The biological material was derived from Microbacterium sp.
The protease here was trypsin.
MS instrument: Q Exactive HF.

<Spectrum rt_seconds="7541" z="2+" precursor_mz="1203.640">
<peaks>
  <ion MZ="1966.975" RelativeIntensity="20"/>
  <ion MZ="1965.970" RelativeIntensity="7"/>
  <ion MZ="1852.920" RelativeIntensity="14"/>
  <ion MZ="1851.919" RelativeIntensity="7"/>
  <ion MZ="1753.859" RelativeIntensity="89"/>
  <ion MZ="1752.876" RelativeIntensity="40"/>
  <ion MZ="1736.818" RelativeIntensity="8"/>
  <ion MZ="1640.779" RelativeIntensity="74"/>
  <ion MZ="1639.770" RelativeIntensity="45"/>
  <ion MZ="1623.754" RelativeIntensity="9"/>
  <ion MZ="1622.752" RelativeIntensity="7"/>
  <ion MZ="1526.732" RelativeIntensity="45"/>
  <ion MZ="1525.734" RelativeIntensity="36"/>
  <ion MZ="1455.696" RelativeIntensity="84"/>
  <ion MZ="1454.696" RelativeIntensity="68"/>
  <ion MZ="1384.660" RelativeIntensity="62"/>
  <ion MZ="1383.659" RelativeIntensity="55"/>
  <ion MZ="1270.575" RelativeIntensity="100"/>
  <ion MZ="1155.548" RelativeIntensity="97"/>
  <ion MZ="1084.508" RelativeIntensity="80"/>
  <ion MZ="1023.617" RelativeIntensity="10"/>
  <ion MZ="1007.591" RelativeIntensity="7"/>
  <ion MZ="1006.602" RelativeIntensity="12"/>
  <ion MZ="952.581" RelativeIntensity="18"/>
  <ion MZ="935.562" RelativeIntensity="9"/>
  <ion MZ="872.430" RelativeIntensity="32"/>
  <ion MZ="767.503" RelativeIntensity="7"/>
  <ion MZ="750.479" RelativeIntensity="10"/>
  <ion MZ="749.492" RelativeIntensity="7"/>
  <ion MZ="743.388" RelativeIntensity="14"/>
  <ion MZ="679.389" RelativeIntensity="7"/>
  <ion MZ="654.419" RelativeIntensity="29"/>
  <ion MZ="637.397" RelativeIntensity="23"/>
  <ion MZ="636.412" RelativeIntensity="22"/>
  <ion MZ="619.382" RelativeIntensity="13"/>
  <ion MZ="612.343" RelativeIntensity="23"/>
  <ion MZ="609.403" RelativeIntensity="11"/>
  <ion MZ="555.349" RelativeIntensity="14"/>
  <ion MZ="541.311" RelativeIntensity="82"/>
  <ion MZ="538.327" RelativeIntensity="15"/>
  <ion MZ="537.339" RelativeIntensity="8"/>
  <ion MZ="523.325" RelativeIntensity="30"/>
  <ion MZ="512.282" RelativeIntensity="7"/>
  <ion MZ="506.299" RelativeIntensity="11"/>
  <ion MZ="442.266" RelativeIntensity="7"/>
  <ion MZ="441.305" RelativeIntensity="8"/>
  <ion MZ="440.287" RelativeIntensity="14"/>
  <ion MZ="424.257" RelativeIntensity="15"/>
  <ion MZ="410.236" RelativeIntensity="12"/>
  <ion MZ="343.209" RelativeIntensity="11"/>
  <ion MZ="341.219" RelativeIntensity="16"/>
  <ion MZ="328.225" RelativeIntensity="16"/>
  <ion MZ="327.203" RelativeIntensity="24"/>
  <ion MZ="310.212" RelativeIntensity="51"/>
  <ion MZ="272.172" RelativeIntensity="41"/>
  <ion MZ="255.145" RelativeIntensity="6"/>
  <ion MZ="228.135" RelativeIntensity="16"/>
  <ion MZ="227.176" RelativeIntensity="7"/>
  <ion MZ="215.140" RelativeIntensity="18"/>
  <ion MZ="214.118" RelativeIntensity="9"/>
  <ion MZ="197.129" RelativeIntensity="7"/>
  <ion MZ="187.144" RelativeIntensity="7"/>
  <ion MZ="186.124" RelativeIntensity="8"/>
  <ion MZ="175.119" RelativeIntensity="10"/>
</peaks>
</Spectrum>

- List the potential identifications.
  1) LTILNVLNAAIDAPDEMAPTAPR [99%]

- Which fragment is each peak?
  175.12 = y1 | 186.12 = internal NV-CO | 187.14 = a2 | 197.13 = b2-H2O | 214.12 = internal NV | 215.14 = b2 | 227.18 = internal IL | 228.14 = internal LN | 255.15 = y2-NH3 | 272.17 = y2 | 310.21 = b3-H2O | 327.20 = internal LNV | 328.23 = b3 | 341.22 = internal ILN | 343.21 = y3 | 440.29 = internal ILNV | 441.31 = b4 | 442.27 = internal TILN | 537.34 = b5-H2O | 538.33 = b5-NH3 | 541.31 = y5 | 555.35 = b5 | 612.34 = y6 | 636.41 = b6-H2O | 637.40 = b6-NH3 | 654.42 = b6 | 743.39 = y7 | 749.49 = b7-H2O | 750.48 = b7-NH3 | 767.50 = b7 | 872.43 = y8 | 935.56 = b9-NH3 | 952.58 = b9 | 1006.60 = b10-NH3 | 1023.62 = b10 | 1084.51 = y10 | 1155.55 = y11 | 1270.58 = y12 | 1383.66 = y13 | 1384.66 = y13 13C | 1454.70 = y14 | 1455.70 = y14 13C | 1525.73 = y15 | 1526.73 = y15 13C | 1622.75 = y16-NH3 | 1623.75 = y16-NH3 13C | 1639.77 = y16 | 1640.78 = y16 13C | 1752.88 = y17 | 1851.92 = y18 | 1852.92 = y18 13C | 1965.97 = y19

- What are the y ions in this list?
  y1, y2, y3, y5, y6, y7, y8, y10, y11, y12, y13, y14, y15, y16, y17, y18 and y19.